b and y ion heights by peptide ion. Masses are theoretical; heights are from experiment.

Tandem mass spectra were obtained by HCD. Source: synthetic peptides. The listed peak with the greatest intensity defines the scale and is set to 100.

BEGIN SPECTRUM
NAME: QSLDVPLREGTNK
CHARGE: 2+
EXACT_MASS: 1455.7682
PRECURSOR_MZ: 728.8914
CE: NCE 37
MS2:
147.113; 17.7 [y1]
216.098; 13.3 [b2]
261.156; 7.2 [y2]
329.182; 7.1 [b3]
444.209; 12.6 [b4]
457.756; 10.2 [y8++]
507.291; 7.2 [y9++]
704.369; 8.5 [y6]
914.505; 100.0 [y8]
1013.574; 33.1 [y9]
1128.601; 20.3 [y10]
1241.685; 10.8 [y11]
END SPECTRUM

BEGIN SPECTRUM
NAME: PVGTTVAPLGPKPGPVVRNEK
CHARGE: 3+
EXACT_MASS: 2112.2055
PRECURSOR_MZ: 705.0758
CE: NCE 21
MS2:
197.128; 33.3 [b2]
254.150; 6.1 [b3]
355.198; 9.9 [b4]
456.245; 7.2 [b5]
498.285; 3.0 [y9++]
555.314; 9.4 [b6]
626.351; 9.4 [b7]
744.436; 26.1 [y6]
744.438; 26.1 [y14++]
779.957; 26.3 [y15++]
829.491; 20.1 [y16++]
880.015; 27.6 [y17++]
930.539; 5.9 [y18++]
959.049; 100.0 [y19++]
995.563; 4.7 [y9]
1008.584; 12.5 [y20++]
END SPECTRUM

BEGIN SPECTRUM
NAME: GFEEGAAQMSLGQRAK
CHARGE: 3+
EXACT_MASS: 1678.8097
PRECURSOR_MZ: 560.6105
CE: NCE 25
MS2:
147.113; 0.8 [y1]
205.097; 22.5 [b2]
334.140; 6.7 [b3]
380.227; 0.7 [y7++]
445.747; 2.5 [y8++]
463.182; 2.1 [b4]
509.777; 4.6 [y9++]
545.295; 15.0 [y10++]
559.331; 2.9 [y5]
580.814; 6.8 [y11++]
609.325; 55.5 [y12++]
673.846; 59.6 [y13++]
738.367; 100.0 [y14++]
759.447; 2.2 [y7]
890.488; 1.9 [y8]
1018.546; 0.7 [y9]
END SPECTRUM

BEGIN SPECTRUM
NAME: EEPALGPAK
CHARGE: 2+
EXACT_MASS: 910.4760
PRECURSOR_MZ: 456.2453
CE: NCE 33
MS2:
147.113; 33.2 [y1]
259.092; 12.5 [b2]
315.203; 17.2 [y3]
327.203; 98.0 [y7++]
372.224; 67.3 [y4]
391.724; 6.5 [y8++]
485.308; 41.6 [y5]
556.345; 35.8 [y6]
653.398; 100.0 [y7]
END SPECTRUM

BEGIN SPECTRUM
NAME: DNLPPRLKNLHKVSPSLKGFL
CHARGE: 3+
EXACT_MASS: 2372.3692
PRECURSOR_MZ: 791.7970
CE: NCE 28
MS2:
132.102; 5.5 [y1]
230.077; 53.4 [b2]
279.170; 14.6 [y2]
343.161; 12.4 [b3]
464.287; 31.5 [y4]
538.329; 6.5 [y10++]
606.859; 16.2 [y11++]
649.870; 58.9 [b11++]
713.917; 100.0 [b12++]
761.456; 23.9 [y7]
763.452; 55.1 [b13++]
784.470; 15.5 [y14++]
806.968; 36.3 [b14++]
848.488; 37.3 [y8]
899.010; 13.5 [b16++]
947.556; 32.4 [y9]
955.552; 77.3 [b17++]
1016.115; 24.7 [y18++]
1019.600; 25.2 [b18++]
1048.110; 5.5 [b19++]
1048.590; 17.0 [b9]
1075.651; 18.7 [y10]
1161.674; 12.7 [b10]
1298.733; 5.9 [b11]
END SPECTRUM

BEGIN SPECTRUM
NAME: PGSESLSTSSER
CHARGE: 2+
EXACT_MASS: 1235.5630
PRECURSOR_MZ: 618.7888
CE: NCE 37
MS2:
155.081; 57.7 [b2]
175.119; 28.8 [y1]
242.114; 46.5 [b3]
304.162; 3.5 [y2]
371.156; 23.9 [b4]
391.194; 6.9 [y3]
458.188; 8.9 [b5]
478.226; 17.4 [y4]
498.236; 0.3 [y9++]
570.262; 0.3 [y11++]
571.272; 2.2 [b6]
579.273; 28.8 [y5]
658.304; 0.8 [b7]
666.305; 100.0 [y6]
779.389; 46.1 [y7]
866.421; 81.3 [y8]
995.464; 23.1 [y9]
1082.496; 40.0 [y10]
1139.517; 85.6 [y11]
END SPECTRUM

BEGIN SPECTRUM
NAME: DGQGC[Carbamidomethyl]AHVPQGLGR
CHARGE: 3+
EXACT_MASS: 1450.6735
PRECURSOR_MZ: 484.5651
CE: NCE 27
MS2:
173.056; 11.6 [b2]
175.119; 1.0 [y1]
232.140; 2.6 [y2]
301.114; 6.3 [b3]
314.182; 20.9 [y6++]
345.224; 1.4 [y3]
358.136; 1.8 [b4]
363.635; 0.6 [b7++]
363.716; 1.3 [y7++]
402.246; 13.5 [y4]
413.169; 0.5 [b8++]
432.246; 6.2 [y8++]
467.764; 9.1 [y9++]
530.305; 4.7 [y5]
547.780; 11.2 [y10++]
576.291; 100.0 [y11++]
627.357; 51.8 [y6]
640.320; 5.8 [y12++]
668.831; 3.0 [y13++]
726.262; 2.4 [b7]
726.426; 6.7 [y7]
825.331; 2.2 [b8]
863.485; 2.4 [y8]
934.522; 1.0 [y9]
END SPECTRUM

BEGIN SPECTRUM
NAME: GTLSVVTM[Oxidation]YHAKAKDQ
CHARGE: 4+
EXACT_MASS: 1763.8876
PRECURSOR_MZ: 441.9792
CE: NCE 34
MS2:
147.076; 80.7 [y1]
159.076; 56.3 [b2]
262.103; 43.2 [y2]
272.160; 5.9 [b3]
359.193; 6.9 [b4]
390.198; 24.0 [y3]
399.217; 38.9 [y7++]
458.261; 4.6 [b5]
461.235; 31.9 [y4]
480.749; 28.3 [y8++]
554.266; 34.5 [y9++]
589.330; 33.4 [y5]
604.790; 100.0 [y10++]
654.324; 47.6 [y11++]
660.367; 44.8 [y6]
703.858; 7.3 [y12++]
747.375; 13.2 [y13++]
797.426; 28.8 [y7]
960.490; 19.7 [y8]
1208.573; 3.6 [y10]
END SPECTRUM

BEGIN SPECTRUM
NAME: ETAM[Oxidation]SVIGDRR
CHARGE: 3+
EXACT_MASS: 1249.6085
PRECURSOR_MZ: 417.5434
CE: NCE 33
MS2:
166.114; 40.2 [y2++]
175.119; 30.6 [y1]
223.627; 1.6 [y3++]
231.098; 2.3 [b2]
252.138; 13.1 [y4++]
308.680; 25.7 [y5++]
331.220; 36.9 [y2]
358.214; 20.0 [y6++]
401.730; 100.0 [y7++]
446.247; 1.2 [y3]
475.248; 34.5 [y8++]
503.268; 9.9 [y4]
510.766; 27.5 [y9++]
561.290; 4.3 [y10++]
616.353; 9.1 [y5]
715.421; 1.6 [y6]
802.453; 2.5 [y7]
END SPECTRUM

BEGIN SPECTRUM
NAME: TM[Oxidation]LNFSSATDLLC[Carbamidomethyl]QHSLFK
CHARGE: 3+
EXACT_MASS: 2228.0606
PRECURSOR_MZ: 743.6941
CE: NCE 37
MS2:
147.113; 29.8 [y1]
249.090; 100.0 [b2]
294.181; 29.9 [y2]
362.174; 13.0 [b3]
407.265; 10.5 [y3]
460.226; 8.5 [y7++]
476.217; 11.4 [b4]
494.297; 24.7 [y4]
516.768; 5.0 [y8++]
573.310; 6.3 [y9++]
623.286; 8.5 [b5]
630.824; 6.3 [y10++]
631.356; 28.5 [y5]
681.348; 3.8 [y11++]
716.866; 3.5 [y12++]
759.415; 14.4 [y6]
803.898; 3.5 [y14++]
868.393; 4.9 [b15++]
877.433; 3.3 [y15++]
919.445; 52.7 [y7]
1032.530; 36.7 [y8]
1145.614; 17.7 [y9]
1260.641; 13.6 [y10]
1361.688; 13.5 [y11]
1432.725; 8.8 [y12]
1519.757; 8.4 [y13]
1606.789; 6.9 [y14]
END SPECTRUM

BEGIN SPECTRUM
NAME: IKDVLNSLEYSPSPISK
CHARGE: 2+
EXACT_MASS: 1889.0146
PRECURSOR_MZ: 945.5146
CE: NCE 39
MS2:
147.113; 18.8 [y1]
234.145; 68.2 [y2]
242.186; 23.2 [b2]
347.229; 6.0 [y3]
357.213; 60.8 [b3]
444.282; 100.0 [y4]
456.282; 17.9 [b4]
531.314; 11.6 [y5]
569.366; 6.2 [b5]
628.366; 63.7 [y6]
715.398; 39.1 [y7]
770.441; 4.1 [b7]
878.462; 11.8 [y8]
883.525; 5.4 [b8]
1007.504; 7.5 [y9]
1120.589; 5.9 [y10]
1207.620; 12.7 [y11]
1321.663; 8.8 [y12]
END SPECTRUM

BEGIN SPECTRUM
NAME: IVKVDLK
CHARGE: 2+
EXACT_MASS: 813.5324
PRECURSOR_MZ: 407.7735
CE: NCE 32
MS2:
147.113; 43.6 [y1]
213.160; 16.1 [b2]
260.197; 79.7 [y2]
301.697; 6.1 [y5++]
341.255; 3.0 [b3]
351.231; 7.8 [y6++]
375.224; 32.7 [y3]
440.323; 5.4 [b4]
474.292; 44.0 [y4]
555.350; 24.2 [b5]
602.387; 100.0 [y5]
668.434; 0.5 [b6]
701.456; 50.8 [y6]
END SPECTRUM

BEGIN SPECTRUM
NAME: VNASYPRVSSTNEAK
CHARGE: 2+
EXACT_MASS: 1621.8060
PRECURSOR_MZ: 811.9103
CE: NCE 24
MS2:
147.113; 42.4 [y1]
214.119; 19.7 [b2]
218.150; 100.0 [y2]
285.156; 12.5 [b3]
372.188; 12.9 [b4]
461.235; 8.3 [y4]
626.320; 20.6 [y11++]
669.836; 10.4 [y12++]
703.339; 21.1 [b13++]
705.355; 45.6 [y13++]
738.857; 31.4 [b14++]
762.376; 12.7 [y14++]
835.416; 45.6 [y8]
887.473; 11.5 [b8]
1088.569; 44.7 [y10]
1162.585; 21.4 [b11]
1251.633; 7.5 [y11]
1276.628; 20.6 [b12]
1405.671; 64.8 [b13]
1476.708; 45.4 [b14]
END SPECTRUM